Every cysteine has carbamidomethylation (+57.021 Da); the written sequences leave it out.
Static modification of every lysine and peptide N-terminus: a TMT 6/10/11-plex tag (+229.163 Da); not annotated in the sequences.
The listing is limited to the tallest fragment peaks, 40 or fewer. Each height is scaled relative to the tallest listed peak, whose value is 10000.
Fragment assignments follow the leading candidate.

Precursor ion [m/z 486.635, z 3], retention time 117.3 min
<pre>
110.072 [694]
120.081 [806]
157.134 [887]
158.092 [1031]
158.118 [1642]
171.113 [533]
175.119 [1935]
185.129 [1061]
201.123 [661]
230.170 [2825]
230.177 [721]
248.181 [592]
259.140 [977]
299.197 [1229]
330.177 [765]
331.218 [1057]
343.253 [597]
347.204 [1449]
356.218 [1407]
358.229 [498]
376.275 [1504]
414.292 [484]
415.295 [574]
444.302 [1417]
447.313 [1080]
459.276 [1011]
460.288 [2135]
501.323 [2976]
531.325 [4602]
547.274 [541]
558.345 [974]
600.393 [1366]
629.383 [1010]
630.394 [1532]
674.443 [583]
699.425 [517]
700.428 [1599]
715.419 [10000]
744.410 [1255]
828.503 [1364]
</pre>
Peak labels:
| m/z | ion |
|---|---|
| 157.134 | int AL-CO |
| 158.092 | y1-NH3 |
| 171.113 | int LG |
| 175.119 | y1 |
| 185.129 | int AL |
| 230.170 | cleaved tag |
| 259.140 | y2-NH3 |
| 330.177 | y3-NH3 |
| 331.218 | b1 |
| 347.204 | y3 |
| 444.302 | b2 |
| 460.288 | y4 |
| 501.323 | b3 |
| 531.325 | y5 |
| 600.393 | b4 |
| 630.394 | y6 |
| 715.419 | b5 |
| 828.503 | b6 |
Match: TLGVDLVALATR, probability 99%
Modifications: only the fixed ones | Elemental formula: C62[13C]4H117N16[15N]O19 | Explained intensity: 65% | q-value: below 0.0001 | Protein: Multifunctional protein CAD (CAD, P27708) | Taxon: Homo sapiens | Residues the ladder does not order: A10-T11

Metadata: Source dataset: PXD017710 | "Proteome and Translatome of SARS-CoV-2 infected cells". The material is from Homo sapiens. Recorded for this sample: run type: fraction series; material: cells; fraction: 6. The protein sample was treated with trypsin for digestion. Precursors were fragmented using HCD; instrument: Q Exactive HF.